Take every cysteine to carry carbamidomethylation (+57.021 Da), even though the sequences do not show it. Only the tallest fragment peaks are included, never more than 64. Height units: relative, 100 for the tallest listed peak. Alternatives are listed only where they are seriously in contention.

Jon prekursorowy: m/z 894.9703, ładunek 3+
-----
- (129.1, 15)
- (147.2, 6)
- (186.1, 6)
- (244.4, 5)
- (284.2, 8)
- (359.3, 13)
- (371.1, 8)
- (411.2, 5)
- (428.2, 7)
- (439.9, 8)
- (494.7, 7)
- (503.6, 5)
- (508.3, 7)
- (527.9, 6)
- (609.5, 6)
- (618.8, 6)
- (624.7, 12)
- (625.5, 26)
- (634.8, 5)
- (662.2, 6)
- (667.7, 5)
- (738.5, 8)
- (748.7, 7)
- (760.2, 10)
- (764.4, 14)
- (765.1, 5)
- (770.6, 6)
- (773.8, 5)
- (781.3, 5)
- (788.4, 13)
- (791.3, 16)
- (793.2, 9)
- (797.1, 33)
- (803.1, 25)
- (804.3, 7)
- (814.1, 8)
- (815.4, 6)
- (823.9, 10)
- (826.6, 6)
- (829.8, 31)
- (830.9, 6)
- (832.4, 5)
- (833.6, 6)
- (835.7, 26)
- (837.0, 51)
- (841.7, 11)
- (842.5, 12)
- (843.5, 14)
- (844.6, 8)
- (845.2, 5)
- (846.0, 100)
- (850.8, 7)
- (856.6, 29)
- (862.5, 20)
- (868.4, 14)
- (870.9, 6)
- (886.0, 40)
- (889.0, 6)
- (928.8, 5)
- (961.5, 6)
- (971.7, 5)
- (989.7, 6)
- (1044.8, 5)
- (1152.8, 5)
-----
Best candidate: GKDS[Phospho]YET[Phospho]S[Phospho]QLDDQS[Phospho]AETHSHK, probability 75%; or GKDS[Phospho]YET[Phospho]S[Phospho]QLDDQSAET[Phospho]HSHK, probability 10%
From protein: Osteopontin (SPP1, P10451) | Location: 221-241 | Taxon: Homo sapiens | Neutral mass: 2681.889 Da
Peaks accounted for under the best match:
| m/z | ion |
|---|---|
| 129.1 | y1-H2O |
| 147.2 | y1 |
| 371.1 | y3 |
| 503.6 | y9-H3PO4++ |
| 508.3 | y4 |
| 662.2 | b6-H3PO4 |
| 667.7 | y11++ |
| 738.5 | y6 |
| 760.2 | b6 |
| 788.4 | y13++ |
| 791.3 | y7-H2O |
| 843.5 | y20-H3PO4+++ or b7-H3PO4 |
| 862.5 | parent-H3PO4+++ |

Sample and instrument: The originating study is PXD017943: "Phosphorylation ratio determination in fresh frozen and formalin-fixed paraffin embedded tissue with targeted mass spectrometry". Sample species: Homo sapiens. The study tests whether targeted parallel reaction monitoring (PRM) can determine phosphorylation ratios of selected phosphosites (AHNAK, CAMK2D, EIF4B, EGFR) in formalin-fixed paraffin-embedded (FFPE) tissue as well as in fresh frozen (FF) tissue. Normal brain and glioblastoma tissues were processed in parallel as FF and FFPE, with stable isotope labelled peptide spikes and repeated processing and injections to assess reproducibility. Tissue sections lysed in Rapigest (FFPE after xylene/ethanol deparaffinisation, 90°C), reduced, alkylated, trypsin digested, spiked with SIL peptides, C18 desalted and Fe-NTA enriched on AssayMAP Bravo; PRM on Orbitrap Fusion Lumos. Sample conditions: material: fresh frozen brain tissue; clinical group: glioblastoma multiforme. Recorded on Orbitrap Fusion Lumos. Fragments were measured at unit resolution, so match them within 0.5 m/z.